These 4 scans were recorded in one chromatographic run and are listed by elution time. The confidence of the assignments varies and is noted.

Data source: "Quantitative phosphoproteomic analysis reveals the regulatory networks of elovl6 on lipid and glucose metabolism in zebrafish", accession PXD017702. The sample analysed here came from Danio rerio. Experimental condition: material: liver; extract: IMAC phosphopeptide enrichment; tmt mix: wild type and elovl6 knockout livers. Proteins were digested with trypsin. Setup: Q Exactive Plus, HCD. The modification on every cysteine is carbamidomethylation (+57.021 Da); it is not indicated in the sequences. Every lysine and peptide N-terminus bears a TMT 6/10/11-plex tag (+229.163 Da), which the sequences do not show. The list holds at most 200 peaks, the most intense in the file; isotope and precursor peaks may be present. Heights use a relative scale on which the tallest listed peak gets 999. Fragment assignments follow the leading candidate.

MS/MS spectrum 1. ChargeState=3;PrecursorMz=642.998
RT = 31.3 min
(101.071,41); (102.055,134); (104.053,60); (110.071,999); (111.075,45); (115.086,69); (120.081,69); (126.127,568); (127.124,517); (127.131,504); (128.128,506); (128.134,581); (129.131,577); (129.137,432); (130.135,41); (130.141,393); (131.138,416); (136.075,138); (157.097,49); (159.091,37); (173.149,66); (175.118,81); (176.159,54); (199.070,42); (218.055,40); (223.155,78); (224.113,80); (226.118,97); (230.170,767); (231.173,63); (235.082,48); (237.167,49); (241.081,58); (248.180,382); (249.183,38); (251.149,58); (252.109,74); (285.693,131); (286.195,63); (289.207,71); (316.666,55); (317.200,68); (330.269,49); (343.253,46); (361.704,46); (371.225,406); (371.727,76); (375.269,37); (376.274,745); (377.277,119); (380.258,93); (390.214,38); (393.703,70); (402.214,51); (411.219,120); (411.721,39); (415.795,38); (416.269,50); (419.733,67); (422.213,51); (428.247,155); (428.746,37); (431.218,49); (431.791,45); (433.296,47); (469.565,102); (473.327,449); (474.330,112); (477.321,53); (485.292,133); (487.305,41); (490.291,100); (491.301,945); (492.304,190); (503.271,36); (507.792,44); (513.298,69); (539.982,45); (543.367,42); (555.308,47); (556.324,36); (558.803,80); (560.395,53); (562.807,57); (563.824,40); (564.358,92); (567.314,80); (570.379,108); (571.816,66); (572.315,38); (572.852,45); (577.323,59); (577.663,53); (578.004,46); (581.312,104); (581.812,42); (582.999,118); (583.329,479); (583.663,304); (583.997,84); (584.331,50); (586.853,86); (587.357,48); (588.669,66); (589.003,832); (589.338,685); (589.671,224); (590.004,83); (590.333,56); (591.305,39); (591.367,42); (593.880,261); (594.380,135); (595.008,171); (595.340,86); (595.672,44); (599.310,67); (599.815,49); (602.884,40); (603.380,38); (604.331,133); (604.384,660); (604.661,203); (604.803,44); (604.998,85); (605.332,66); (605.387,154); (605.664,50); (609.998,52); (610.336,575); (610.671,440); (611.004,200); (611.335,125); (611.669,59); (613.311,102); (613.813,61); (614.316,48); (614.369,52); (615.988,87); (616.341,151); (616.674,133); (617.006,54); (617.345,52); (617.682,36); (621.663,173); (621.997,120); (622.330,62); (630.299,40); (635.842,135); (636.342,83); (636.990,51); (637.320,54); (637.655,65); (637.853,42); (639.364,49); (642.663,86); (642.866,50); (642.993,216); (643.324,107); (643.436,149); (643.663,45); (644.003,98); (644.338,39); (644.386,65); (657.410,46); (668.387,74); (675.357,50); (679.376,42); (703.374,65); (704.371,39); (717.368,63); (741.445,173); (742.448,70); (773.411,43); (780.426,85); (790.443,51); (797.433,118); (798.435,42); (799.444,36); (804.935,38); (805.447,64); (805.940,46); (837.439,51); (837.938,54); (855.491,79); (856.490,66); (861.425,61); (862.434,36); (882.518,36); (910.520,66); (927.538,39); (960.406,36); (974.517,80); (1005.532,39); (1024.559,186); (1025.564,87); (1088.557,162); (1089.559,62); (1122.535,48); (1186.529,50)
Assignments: 376.274 (y1), 491.301 (y2), 604.384 (y3), 741.445 (y4), 371.225 (y4++), 855.491 (y5), 428.247 (y5++), 513.298 (y7++), 563.824 (y8++), 317.200 (b1), 416.269 (b2), 1186.529 (b9), 419.733 (y5-NH3++), 555.308 (y8-NH3++), 485.292 (b3-H3PO4), 861.425 (b7-H3PO4), 974.517 (b8-H3PO4), 1088.557 (b9-H3PO4), 1122.535 (b9-CH4SO), 613.311 (b10-H3PO4++), 289.207 (a1), 610.336 (parent-H3PO4+++), 621.663 (parent-CH4SO+++), 636.990 (parent-H2O+++), 642.993 (parent+++), 223.155 (internal HI-CO), 224.113 (internal NH-CO), 251.149 (internal HI), 252.109 (internal NH), 422.213 (internal GLNH), 104.053 (imm M), 110.071 (imm H), 230.170 (tag ion), 126.127 (tag reporter), 127.124 (tag reporter), 127.131 (tag reporter), 128.128 (tag reporter), 128.134 (tag reporter), 129.131 (tag reporter), 129.137 (tag reporter), 130.135 (tag reporter), 130.141 (tag reporter), 131.138 (tag reporter), 111.075 (imm H iso1), 231.173 (tag ion iso1), 371.727 (y4++ iso1), 377.277 (y1 iso1), 428.746 (y5++ iso1), 492.304 (y2 iso1), 610.671 (parent-H3PO4+++ iso1), 611.004 (parent-H3PO4+++ iso2), 611.335 (parent-H3PO4+++ iso3), 613.813 (b10-H3PO4++ iso1), 614.316 (b10-H3PO4++ iso2), 621.997 (parent-CH4SO+++ iso1), 622.330 (parent-CH4SO+++ iso2), 637.320 (parent-H2O+++ iso1), 637.655 (parent-H2O+++ iso2), 643.324 (parent+++ iso1), 643.663 (parent+++ iso2), 644.003 (parent+++ iso3), 742.448 (y4 iso1), 856.490 (y5 iso1), 862.434 (b7-H3PO4 iso1), 1089.559 (b9-H3PO4 iso1)
Putative peptide: SVS[+79.9663]M[+15.9949]ATGLNHIDK (near certain, 98%)
Modifications: phosphorylation on S3 and oxidation on M4
Matched intensity: 54%
Backbone bonds with an ion: 9 of 12
Protein: BAR/IMD domain-containing adapter protein 2-like 1 (baiap2l1b, A0A8M3AYE5)
Location: 312-324
Species: Danio rerio

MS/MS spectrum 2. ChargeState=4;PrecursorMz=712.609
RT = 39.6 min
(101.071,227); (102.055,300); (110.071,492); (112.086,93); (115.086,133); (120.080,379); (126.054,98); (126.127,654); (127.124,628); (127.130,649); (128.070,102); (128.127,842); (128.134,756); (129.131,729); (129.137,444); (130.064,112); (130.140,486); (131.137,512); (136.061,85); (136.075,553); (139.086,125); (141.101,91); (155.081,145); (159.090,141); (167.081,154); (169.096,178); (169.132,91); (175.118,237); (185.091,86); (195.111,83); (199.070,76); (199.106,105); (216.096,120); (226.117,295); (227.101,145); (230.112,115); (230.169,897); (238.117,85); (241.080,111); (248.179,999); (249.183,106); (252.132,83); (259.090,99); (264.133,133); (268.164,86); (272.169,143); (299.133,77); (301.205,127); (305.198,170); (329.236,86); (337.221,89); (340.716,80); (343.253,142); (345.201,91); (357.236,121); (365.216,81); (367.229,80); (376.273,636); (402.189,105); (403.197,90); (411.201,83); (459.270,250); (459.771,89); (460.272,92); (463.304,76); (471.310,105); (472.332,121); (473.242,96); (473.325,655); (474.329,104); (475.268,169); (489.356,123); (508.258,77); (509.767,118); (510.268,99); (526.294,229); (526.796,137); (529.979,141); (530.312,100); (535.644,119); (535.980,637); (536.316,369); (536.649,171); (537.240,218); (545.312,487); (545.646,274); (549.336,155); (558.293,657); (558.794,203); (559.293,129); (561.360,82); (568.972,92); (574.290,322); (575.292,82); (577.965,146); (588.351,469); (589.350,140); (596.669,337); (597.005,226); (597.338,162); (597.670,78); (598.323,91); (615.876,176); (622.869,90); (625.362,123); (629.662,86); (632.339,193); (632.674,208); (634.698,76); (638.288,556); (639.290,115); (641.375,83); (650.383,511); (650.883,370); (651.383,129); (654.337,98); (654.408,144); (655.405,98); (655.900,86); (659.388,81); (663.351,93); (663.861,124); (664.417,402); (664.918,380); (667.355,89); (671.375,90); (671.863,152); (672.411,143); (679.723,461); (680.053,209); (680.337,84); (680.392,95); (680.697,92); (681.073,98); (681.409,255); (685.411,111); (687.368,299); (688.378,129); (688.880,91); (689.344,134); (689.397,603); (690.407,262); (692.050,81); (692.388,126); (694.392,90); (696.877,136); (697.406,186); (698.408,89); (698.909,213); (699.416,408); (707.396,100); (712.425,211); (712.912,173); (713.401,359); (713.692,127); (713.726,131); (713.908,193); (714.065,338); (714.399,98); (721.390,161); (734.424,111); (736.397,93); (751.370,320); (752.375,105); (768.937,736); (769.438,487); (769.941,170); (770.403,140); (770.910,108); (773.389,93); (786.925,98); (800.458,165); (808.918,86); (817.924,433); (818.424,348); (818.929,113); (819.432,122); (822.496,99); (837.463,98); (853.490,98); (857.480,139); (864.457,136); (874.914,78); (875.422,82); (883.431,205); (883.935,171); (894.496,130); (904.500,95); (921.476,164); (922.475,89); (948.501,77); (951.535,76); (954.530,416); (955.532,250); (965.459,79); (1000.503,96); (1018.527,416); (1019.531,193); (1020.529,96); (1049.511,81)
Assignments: 175.118 (y1), 537.240 (y4), 638.288 (y5), 751.370 (y6), 864.457 (y7), 921.476 (y8), 1018.527 (y9), 509.767 (y9++), 558.293 (y10++), 301.205 (b1), 475.268 (b3), 588.351 (b4), 689.397 (b5), 615.876 (b8++), 473.242 (y4-CH4SO), 574.290 (y5-CH4SO), 800.458 (y7-CH4SO), 857.480 (y8-CH4SO), 954.530 (y9-CH4SO), 526.294 (y10-CH4SO++), 650.383 (b9-H3PO4++), 698.909 (b10-H3PO4++), 734.424 (b11-H3PO4++), 817.924 (b12-H3PO4++), 252.132 (internal PPG), 268.164 (internal PGL), 365.216 (internal PPGL), 101.071 (imm Q), 112.086 (imm R-NH3), 230.169 (tag ion), 126.127 (tag reporter), 127.124 (tag reporter), 127.130 (tag reporter), 128.127 (tag reporter), 128.134 (tag reporter), 129.131 (tag reporter), 129.137 (tag reporter), 130.140 (tag reporter), 131.137 (tag reporter), 510.268 (y9++ iso1), 526.796 (y10-CH4SO++ iso1), 558.794 (y10++ iso1), 559.293 (y10++ iso2), 575.292 (y5-CH4SO iso1), 589.350 (b4 iso1), 639.290 (y5 iso1), 650.883 (b9-H3PO4++ iso1), 651.383 (b9-H3PO4++ iso2), 690.407 (b5 iso1), 752.375 (y6 iso1), 818.424 (b12-H3PO4++ iso1), 818.929 (b12-H3PO4++ iso2), 819.432 (b12-H3PO4++ iso3), 922.475 (y8 iso1), 955.532 (y9-CH4SO iso1), 1019.531 (y9 iso1), 1020.529 (y9 iso2)
Putative peptide: ASSLTPSKS[+79.9663]PAS[+79.9663]PPGLLTSQM[+15.9949]R (very likely, 95%)
Modifications: phosphorylation on S9, phosphorylation on S12 and oxidation on M21
Matched intensity: 41%
Backbone bonds with an ion: 13 of 21
Protein: Splicing factor, arginine/serine-rich 19 isoform X1 (scaf1, A0A8M2BBI6)
Location: 1232-1253
Species: Danio rerio

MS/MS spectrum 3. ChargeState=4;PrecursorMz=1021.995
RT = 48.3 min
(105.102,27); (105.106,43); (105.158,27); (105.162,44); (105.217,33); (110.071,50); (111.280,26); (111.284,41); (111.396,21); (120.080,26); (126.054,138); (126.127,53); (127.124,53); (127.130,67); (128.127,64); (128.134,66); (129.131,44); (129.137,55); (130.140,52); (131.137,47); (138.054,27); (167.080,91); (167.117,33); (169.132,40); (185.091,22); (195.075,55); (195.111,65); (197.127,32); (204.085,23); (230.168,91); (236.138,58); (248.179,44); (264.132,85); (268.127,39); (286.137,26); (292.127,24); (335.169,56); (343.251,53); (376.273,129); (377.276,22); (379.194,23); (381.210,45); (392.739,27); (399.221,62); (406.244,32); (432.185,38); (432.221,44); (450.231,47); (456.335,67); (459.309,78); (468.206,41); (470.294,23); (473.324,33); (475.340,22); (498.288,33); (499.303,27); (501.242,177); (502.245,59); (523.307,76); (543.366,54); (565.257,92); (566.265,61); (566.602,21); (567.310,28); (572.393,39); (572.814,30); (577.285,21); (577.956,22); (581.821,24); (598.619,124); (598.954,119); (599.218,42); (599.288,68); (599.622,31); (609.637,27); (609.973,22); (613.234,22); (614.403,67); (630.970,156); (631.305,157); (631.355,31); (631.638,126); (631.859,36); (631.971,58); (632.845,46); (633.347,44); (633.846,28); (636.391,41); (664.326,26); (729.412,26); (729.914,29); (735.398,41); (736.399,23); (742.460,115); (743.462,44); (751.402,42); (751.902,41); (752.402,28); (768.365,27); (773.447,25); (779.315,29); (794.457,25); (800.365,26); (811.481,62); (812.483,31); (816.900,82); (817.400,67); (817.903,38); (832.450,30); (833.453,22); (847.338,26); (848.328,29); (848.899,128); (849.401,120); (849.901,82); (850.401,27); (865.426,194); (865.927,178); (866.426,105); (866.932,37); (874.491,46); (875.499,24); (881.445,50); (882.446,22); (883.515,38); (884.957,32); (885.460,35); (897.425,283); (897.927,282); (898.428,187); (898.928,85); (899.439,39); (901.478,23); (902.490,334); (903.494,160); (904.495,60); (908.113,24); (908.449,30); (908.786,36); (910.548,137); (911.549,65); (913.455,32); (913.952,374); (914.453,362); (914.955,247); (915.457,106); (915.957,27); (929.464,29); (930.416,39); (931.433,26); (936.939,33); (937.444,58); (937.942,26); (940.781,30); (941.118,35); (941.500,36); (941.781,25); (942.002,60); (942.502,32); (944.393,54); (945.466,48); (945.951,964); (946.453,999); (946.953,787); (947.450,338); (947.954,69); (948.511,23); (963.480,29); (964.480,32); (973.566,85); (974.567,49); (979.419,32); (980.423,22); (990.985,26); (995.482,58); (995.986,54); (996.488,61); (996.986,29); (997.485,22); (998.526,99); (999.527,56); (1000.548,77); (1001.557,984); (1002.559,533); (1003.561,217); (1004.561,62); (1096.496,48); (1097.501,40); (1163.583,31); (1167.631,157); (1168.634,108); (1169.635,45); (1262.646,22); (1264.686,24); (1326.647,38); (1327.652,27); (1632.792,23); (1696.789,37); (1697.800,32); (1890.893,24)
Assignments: 376.273 (y1), 523.307 (y2), 636.391 (y3), 773.447 (y4), 1163.583 (y8), 1326.647 (y9), 1696.789 (y13), 848.899 (y13++), 897.425 (y14++), 598.619 (y14+++), 1890.893 (y15), 945.951 (y15++), 630.970 (y15+++), 995.482 (y16++), 940.781 (y24+++), 343.251 (b1), 456.335 (b2), 543.366 (b3), 614.403 (b4), 742.460 (b5), 902.490 (b6), 1001.557 (b7), 459.309 (y2-CH4SO), 572.393 (y3-CH4SO), 883.515 (y6-CH4SO), 1262.646 (y9-CH4SO), 1632.792 (y13-CH4SO), 816.900 (y13-CH4SO++), 865.426 (y14-CH4SO++), 913.952 (y15-CH4SO++), 936.939 (y15-H2O++), 937.444 (y15-NH3++), 963.480 (y16-CH4SO++), 1167.631 (b9-H3PO4), 1264.686 (b10-H3PO4), 874.491 (a6), 973.566 (a7), 167.080 (internal PS-H2O), 167.117 (internal PP-CO), 169.132 (internal VP-CO), 185.091 (internal PS), 195.111 (internal PP), 197.127 (internal VP), 268.127 (internal PTS-H2O), 286.137 (internal PTS), 379.194 (internal PPPS), 399.221 (internal PTSL), 450.231 (internal PPPSA), 468.206 (internal PPSAD), 498.288 (internal PTSLV), 565.257 (internal PPPSAD), 110.071 (imm H), 230.168 (tag ion), 126.127 (tag reporter), 127.124 (tag reporter), 127.130 (tag reporter), 128.127 (tag reporter), 128.134 (tag reporter), 129.131 (tag reporter), 129.137 (tag reporter), 130.140 (tag reporter), 131.137 (tag reporter), 377.276 (y1 iso1), 566.265 (internal PPPSAD iso1), 598.954 (y14+++ iso1), 599.288 (y14+++ iso2), 599.622 (y14+++ iso3), 631.305 (y15+++ iso1), 631.638 (y15+++ iso2), 631.971 (y15+++ iso3), 743.462 (b5 iso1), 817.400 (y13-CH4SO++ iso1), 817.903 (y13-CH4SO++ iso2), 849.401 (y13++ iso1), 849.901 (y13++ iso2), 850.401 (y13++ iso3), 865.927 (y14-CH4SO++ iso1), 866.426 (y14-CH4SO++ iso2), 866.932 (y14-CH4SO++ iso3), 875.499 (a6 iso1), 897.927 (y14++ iso1), 898.428 (y14++ iso2), 898.928 (y14++ iso3), 903.494 (b6 iso1), 904.495 (b6 iso2), 914.453 (y15-CH4SO++ iso1), 914.955 (y15-CH4SO++ iso2), 915.457 (y15-CH4SO++ iso3), 937.942 (y15-NH3++ iso1), 941.118 (y24+++ iso1), 946.453 (y15++ iso1), 946.953 (y15++ iso2), 947.450 (y15++ iso3), 974.567 (a7 iso1), 995.986 (y16++ iso1), 996.488 (y16++ iso2), 996.986 (y16++ iso3), 1002.559 (b7 iso1), 1003.561 (b7 iso2), 1004.561 (b7 iso3), 1168.634 (b9-H3PO4 iso1), 1169.635 (b9-H3PO4 iso2), 1327.652 (y9 iso1), 1697.800 (y13 iso1)
Putative peptide: LLSAQCVPS[+79.9663]PPAS[+79.9663]PTSLVPPPSADYTDSSHIM[+15.9949]K (likely, 75%) or LLSAQCVPS[+79.9663]PPASPTS[+79.9663]LVPPPSADYTDSSHIM[+15.9949]K (long shot, 15%) or LLSAQCVPS[+79.9663]PPASPT[+79.9663]SLVPPPSADYTDSSHIM[+15.9949]K (long shot, 5%)
Protein: Pleckstrin homology domain-containing family A member 6 isoform X1 (plekha6, A0AC58GSS8)
Location: 1144-1176
Species: Danio rerio

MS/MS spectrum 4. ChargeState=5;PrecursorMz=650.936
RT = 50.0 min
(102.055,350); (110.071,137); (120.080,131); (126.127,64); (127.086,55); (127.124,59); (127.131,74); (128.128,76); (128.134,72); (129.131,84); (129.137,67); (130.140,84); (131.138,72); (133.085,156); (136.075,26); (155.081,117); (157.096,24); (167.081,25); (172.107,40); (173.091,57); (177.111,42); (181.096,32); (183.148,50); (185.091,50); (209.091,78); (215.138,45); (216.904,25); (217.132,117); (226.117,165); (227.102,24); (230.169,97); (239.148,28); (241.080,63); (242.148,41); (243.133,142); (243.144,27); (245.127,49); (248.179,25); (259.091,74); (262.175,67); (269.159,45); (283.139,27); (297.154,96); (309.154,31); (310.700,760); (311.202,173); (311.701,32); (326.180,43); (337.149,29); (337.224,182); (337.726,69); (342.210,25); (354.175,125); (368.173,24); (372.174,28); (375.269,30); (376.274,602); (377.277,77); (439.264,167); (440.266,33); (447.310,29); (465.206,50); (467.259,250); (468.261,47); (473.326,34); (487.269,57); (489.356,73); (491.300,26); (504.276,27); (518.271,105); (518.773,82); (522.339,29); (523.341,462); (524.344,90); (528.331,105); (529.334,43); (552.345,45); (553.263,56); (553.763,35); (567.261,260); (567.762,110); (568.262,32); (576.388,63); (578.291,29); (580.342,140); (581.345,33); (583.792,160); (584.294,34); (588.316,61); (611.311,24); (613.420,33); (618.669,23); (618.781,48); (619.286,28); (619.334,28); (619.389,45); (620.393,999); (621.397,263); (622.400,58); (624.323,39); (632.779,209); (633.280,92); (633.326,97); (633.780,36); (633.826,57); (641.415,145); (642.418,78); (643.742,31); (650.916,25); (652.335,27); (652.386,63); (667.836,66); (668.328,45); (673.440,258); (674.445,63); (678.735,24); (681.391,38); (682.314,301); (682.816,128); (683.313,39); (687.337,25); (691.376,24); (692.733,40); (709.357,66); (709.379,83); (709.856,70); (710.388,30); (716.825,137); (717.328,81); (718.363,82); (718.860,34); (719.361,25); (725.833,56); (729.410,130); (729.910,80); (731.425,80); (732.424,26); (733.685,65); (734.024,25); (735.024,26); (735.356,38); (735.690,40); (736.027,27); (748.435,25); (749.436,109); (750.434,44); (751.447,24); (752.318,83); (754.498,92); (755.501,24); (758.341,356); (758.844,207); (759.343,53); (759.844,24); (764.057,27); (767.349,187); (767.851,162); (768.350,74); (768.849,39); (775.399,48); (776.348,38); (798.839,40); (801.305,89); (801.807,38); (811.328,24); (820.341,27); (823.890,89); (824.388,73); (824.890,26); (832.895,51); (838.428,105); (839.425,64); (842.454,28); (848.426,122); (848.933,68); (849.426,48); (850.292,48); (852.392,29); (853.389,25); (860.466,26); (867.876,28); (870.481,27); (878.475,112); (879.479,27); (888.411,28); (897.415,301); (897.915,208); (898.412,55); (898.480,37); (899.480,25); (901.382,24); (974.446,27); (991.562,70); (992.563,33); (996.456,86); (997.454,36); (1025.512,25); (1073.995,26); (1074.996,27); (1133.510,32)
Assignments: 376.274 (y1), 523.341 (y2), 262.175 (y2++), 620.393 (y3), 310.700 (y3++), 749.436 (y4), 878.475 (y5), 991.562 (y6), 729.410 (y12++), 996.456 (b7), 1133.510 (b8), 567.261 (b8++), 632.779 (b9++), 682.314 (b10++), 725.833 (b11++), 776.348 (b12++), 832.895 (b13++), 897.415 (b14++), 974.446 (b16++), 1073.995 (b19++), 731.425 (y4-H2O), 860.466 (y5-H2O), 487.269 (b3-H2O), 588.316 (b4-H3PO4), 898.480 (b7-H3PO4), 518.271 (b8-H3PO4++), 583.792 (b9-H3PO4++), 633.326 (b10-H3PO4++), 716.825 (b11-H2O++), 767.349 (b12-H2O++), 823.890 (b13-H2O++), 848.426 (b14-H3PO4++), 888.411 (b14-H2O++), 127.086 (internal PG-CO), 155.081 (internal PG), 209.091 (internal EP-H2O), 215.138 (internal TL), 217.132 (internal PF-CO), 226.117 (internal PGA), 227.102 (internal EP), 241.080 (internal EE-H2O), 242.148 (internal AGL), 243.133 (internal LE), 245.127 (internal PF), 259.091 (internal EE), 297.154 (internal PGAA), 354.175 (internal PGAAG), 368.173 (internal VHM), 372.174 (internal LEE), 467.259 (internal PGAAGL), 102.055 (imm E), 110.071 (imm H), 120.080 (imm F), 230.169 (tag ion), 126.127 (tag reporter), 127.124 (tag reporter), 127.131 (tag reporter), 128.128 (tag reporter), 128.134 (tag reporter), 129.131 (tag reporter), 129.137 (tag reporter), 130.140 (tag reporter), 131.138 (tag reporter), 311.202 (y3++ iso1), 311.701 (y3++ iso2), 377.277 (y1 iso1), 468.261 (internal PGAAGL iso1), 518.773 (b8-H3PO4++ iso1), 524.344 (y2 iso1), 567.762 (b8++ iso1), 568.262 (b8++ iso2), 584.294 (b9-H3PO4++ iso1), 621.397 (y3 iso1), 622.400 (y3 iso2), 633.280 (b9++ iso1), 633.780 (b9++ iso2), 633.826 (b10-H3PO4++ iso1), 682.816 (b10++ iso1), 683.313 (b10++ iso2), 717.328 (b11-H2O++ iso1), 729.910 (y12++ iso1), 732.424 (y4-H2O iso1), 750.434 (y4 iso1), 767.851 (b12-H2O++ iso1), 768.350 (b12-H2O++ iso2), 768.849 (b12-H2O++ iso3), 824.388 (b13-H2O++ iso1), 824.890 (b13-H2O++ iso2), 848.933 (b14-H3PO4++ iso1), 879.479 (y5 iso1), 897.915 (b14++ iso1), 898.412 (b14++ iso2), 899.480 (b7-H3PO4 iso1), 992.563 (y6 iso1), 997.454 (b7 iso1)
Putative peptide: STST[+79.9663]PNVHMVSTLEPGAAGLLEEPFK (toss-up, 45%) or STS[+79.9663]TPNVHMVSTLEPGAAGLLEEPFK (long shot, 35%) or ST[+79.9663]STPNVHMVSTLEPGAAGLLEEPFK (long shot, 10%) or S[+79.9663]TSTPNVHMVSTLEPGAAGLLEEPFK (long shot, 5%)
Protein: non-specific serine/threonine protein kinase (araf, Q75Y03)
Location: 217-242
Species: Danio rerio